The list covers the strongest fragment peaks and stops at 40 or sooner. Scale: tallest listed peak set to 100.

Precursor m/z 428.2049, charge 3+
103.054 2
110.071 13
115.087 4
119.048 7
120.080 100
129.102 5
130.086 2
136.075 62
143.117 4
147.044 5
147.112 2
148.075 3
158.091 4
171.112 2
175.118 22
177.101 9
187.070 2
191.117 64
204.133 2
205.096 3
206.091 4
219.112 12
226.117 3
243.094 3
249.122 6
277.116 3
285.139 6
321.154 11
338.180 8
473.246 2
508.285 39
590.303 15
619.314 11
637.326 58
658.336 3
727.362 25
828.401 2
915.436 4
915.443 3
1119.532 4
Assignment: YGFSTHGNLMR
Confidence: 0.99
Mods: none
Calculated mass: 1281.5924 Da
Matched intensity: 49%
Bonds covered: 6 of 10
Observed mass: 1281.593 Da
Assigned peaks: 110.07 imm(H) | 120.08 imm(F) | 136.08 imm(Y) | 158.09 y1-NH3 | 175.12 y1 | 177.10 internal GF-CO | 205.10 internal GF | 590.30 y5 | 727.36 y6 | 828.40 y7 | 915.44 y8 | 1119.53 y10

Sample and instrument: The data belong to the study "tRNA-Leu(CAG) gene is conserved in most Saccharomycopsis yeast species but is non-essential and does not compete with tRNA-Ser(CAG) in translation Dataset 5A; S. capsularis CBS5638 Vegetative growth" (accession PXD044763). The biological material was derived from Saccharomycopsis capsularis. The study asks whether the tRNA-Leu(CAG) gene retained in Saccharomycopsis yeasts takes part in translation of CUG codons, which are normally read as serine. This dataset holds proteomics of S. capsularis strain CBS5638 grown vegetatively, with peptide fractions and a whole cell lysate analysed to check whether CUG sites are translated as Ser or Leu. Protease for the digest: trypsin. Mass spectrometer used: Q Exactive. Fragments with a clear isotope pattern were recalculated as singly charged ions.